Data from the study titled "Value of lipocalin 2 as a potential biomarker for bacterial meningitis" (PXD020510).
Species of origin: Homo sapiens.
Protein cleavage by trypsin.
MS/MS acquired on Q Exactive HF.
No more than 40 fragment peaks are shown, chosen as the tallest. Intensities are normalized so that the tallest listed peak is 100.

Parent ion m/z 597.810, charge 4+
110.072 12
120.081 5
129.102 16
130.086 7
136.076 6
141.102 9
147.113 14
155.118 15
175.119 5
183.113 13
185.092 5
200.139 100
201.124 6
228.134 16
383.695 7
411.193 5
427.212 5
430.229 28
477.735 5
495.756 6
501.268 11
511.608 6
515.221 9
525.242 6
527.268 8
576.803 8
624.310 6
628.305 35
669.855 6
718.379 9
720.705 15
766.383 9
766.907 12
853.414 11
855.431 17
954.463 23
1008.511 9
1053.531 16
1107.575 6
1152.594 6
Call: NILDRQDPPSVVVTSHQAPGEK via the M+1 peak (90%)
Modifications: none
Chemical formula: C102H167N31O35
Share of listed intensity explained: 78%
Backbone bonds with an ion: 12 of 21
Protein: Zinc-alpha-2-glycoprotein (AZGP1, P25311)
Residues: 199-220
Protein's organism: Homo sapiens
Precursor neutral mass: 2387.211 Da (M+1 peak)
Order not fixed by the main ion series: N1-I2, L3-D7, S10-V11, H16-Q17, P19-E21
Fragment matches:
110.072 12 imm(H)
120.081 5 none
129.102 16 y1-H2O
130.086 7 y1-NH3
136.076 6 none
141.102 9 none
147.113 14 y1
155.118 15 none
175.119 5 none
183.113 13 internal VT-H2O
185.092 5 internal PS
200.139 100 a2
201.124 6 internal VT
228.134 16 b2
383.695 7 y7²⁺
411.193 5 none
427.212 5 y8²⁺
430.229 28 y4
477.735 5 y9²⁺
495.756 6 none
501.268 11 y5
511.608 6 y15³⁺
515.221 9 internal DRQD
525.242 6 none
527.268 8 y10²⁺
576.803 8 y11²⁺
624.310 6 none
628.305 35 none
669.855 6 y13²⁺
718.379 9 y14²⁺
720.705 15 y20³⁺
766.383 9 y7
766.907 12 y15²⁺
853.414 11 y8
855.431 17 b7
954.463 23 y9
1008.511 9 none
1053.531 16 y10
1107.575 6 none
1152.594 6 y11